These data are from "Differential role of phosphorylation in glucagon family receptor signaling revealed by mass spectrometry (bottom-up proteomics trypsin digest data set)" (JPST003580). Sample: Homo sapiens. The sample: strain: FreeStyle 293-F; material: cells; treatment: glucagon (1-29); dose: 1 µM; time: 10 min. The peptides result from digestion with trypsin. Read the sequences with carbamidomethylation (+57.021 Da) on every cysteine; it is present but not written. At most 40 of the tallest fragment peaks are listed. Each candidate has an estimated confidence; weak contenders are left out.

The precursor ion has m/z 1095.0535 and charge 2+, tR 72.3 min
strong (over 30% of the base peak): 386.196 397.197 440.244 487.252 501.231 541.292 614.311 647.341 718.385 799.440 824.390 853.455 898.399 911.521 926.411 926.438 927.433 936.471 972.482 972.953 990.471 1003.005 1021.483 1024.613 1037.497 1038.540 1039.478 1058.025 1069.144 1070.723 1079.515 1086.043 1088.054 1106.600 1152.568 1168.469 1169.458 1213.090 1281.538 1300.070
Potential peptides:
1) HEDVCTALLITAFNSLAWK, probability 0.60
Assignments: 718.385 -> y6; 926.411 -> b8; 1039.478 -> b9; 1152.568 -> b10; 1021.483 -> b9-H2O; 1086.043 -> precursor-H2O++